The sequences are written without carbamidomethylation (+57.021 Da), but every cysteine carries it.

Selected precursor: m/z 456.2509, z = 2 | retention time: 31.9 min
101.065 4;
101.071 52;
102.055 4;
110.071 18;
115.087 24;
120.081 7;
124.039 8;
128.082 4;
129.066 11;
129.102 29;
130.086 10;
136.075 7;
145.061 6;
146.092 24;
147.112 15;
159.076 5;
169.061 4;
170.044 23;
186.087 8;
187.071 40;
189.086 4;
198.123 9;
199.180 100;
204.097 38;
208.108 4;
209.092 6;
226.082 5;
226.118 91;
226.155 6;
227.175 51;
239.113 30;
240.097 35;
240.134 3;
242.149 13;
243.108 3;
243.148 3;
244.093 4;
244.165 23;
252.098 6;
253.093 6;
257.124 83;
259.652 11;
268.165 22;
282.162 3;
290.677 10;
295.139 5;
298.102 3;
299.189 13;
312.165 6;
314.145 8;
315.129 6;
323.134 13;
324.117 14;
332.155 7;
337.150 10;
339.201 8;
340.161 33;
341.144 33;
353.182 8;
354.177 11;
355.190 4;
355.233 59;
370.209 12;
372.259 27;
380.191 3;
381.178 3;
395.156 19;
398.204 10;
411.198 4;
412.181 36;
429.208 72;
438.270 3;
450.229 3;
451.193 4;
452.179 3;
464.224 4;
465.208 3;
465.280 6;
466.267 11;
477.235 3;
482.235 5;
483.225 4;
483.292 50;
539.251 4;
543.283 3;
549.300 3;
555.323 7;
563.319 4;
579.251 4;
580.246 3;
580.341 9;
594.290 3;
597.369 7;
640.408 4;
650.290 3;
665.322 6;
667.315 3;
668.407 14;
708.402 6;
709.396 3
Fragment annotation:
- 204.10: y2 +NA
- 332.16: y3 +Q
- 429.21: y4 +P
- 227.18: b2 +LI
- 355.23: b3 +Q
- 483.29: b4 +Q
- 580.34: b5 +P
- 708.40: b6 +Q
- 186.09: y2-18
- 187.07: y2-17
- 314.15: y3-18
- 315.13: y3-17
- 411.20: y4-18
- 412.18: y4-17
- 465.28: b4-18
- 466.27: b4-17
- 563.32: b5-17
- 199.18: a2
- 340.16: internal PQN
- 354.18: internal QQP
- 370.21: internal IQQ
- 482.24: internal QQPQ
- 101.07: imm Q
ID: LIQQPQNA
Assignment confidence: 98%
Elemental formula: C39H66N12O13 | Calculated mass: 910.4872 Da | Share of listed intensity explained: 42% | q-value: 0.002 | Protein match: 4-aminobutyrate aminotransferase, mitochondrial (ABAT, P80404) | Location: 115-122 | Protein's organism: Homo sapiens

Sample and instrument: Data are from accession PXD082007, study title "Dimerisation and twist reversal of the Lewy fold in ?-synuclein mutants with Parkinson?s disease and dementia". Biological source: Homo sapiens. The sample: material: brain; extract: sarkosyl-insoluble fraction; method: label-free LC-MS/MS, Q Exactive Plus. Protein cleavage by trypsin. For these spectra the fragmentation method was HCD.